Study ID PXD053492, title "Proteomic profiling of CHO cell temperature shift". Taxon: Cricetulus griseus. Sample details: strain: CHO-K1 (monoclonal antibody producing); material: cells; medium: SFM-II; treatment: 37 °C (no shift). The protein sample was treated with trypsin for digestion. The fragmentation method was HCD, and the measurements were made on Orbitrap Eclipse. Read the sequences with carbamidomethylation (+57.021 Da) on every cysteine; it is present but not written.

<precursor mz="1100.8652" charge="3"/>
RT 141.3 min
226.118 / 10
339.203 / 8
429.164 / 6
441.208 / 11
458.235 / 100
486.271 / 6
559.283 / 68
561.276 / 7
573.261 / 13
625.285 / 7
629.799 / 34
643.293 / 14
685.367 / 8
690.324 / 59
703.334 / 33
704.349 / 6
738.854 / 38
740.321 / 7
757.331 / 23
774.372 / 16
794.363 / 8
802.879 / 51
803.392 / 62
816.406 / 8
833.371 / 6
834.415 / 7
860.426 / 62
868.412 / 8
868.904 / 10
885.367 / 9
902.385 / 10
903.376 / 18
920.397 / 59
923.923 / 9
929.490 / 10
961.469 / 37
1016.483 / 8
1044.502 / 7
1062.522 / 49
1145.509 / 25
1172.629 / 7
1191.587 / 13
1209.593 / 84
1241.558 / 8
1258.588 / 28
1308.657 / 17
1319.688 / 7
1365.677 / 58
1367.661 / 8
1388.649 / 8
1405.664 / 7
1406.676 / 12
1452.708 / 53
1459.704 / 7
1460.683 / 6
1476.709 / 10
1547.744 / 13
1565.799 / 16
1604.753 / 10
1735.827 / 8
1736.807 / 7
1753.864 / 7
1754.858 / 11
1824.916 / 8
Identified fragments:
226.118	internal-PQ
339.203	internal-PQL
429.164	b4
441.208	y4-NH3
458.235	y4
486.271	internal-PQLF
559.283	y5
625.285	b6-H2O
643.293	b6
690.324	y6
757.331	b7
860.426	y8
902.385	b8-H2O
903.376	b8-NH3
920.397	b8
961.469	y9
1044.502	y10-H2O
1062.522	y10
1145.509	b10
1191.587	y11-H2O
1209.593	y11
1241.558	b11-NH3
1258.588	b11
1308.657	y12
1365.677	y13
1388.649	b12-NH3
1405.664	b12
1406.676	b12 13C
1452.708	y14
1476.709	b13
1547.744	b14
1565.799	y15
1604.753	b15
1736.807	y17-NH3
1753.864	y17
1754.858	y17 13C
1824.916	y18
Match: SPEDTLNYPQLFAAGMLSGVFTTGIMTPGER (prob. 85%); PSEDTLNYPQLFAAGMLSGVFTTGIMTPGER (prob. 15%)
Two adjacent residues could be the other way round.
Mods: none | Elemental formula: C146H226N36O47S2 | Calculated monoisotopic mass: 3299.5843 Da | Matched intensity: 70% | Bond coverage: 21 of 30 | Protein: Mitochondrial carnitine/acylcarnitine carrier protein (Slc25a20, G3IB81) | Position in protein: 103-133 | Taxon: Cricetulus griseus | Measured neutral mass: 3299.574 Da | Stretches of unproven order: S1-D4, T5-L6, P9-Q10, G24-I25, P28-R31